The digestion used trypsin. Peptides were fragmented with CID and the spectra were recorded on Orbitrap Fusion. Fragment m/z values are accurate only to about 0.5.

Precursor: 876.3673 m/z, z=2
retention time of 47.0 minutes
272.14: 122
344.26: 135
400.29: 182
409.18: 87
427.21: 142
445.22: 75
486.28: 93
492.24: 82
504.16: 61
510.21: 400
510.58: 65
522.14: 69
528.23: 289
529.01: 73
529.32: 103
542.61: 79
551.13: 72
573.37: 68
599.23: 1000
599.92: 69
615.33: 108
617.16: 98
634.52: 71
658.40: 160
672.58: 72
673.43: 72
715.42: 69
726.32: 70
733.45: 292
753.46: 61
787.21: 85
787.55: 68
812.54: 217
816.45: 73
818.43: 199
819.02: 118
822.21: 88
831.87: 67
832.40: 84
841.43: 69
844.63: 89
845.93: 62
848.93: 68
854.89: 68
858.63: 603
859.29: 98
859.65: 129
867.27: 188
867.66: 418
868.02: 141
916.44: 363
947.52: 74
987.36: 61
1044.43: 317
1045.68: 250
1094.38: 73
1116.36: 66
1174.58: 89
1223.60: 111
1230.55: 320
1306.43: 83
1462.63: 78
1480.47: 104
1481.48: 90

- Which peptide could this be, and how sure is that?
  ASFSEGEGAEEEEGAPR
Certainty: near certain, 99%

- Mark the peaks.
  y2 at 272.14, y4 at 400.29, b5-H2O at 504.16, b5 at 522.14, y5 at 529.32, y6 at 658.40, y7 at 787.55, b9-H2O at 818.43, y16-H2O²⁺ at 831.87, precursor-H2O²⁺ at 867.66, y8 at 916.44, b10-H2O at 947.52, y9 at 987.36, y10 at 1044.43, b11 at 1094.38, b12 at 1223.60, y12 at 1230.55, b15-H2O at 1462.63, b15 at 1480.47, b15 13C at 1481.48

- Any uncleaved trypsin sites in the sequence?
  No site was missed.

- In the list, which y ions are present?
  y2, y4, y5, y6, y7, y8, y9, y10 and y12.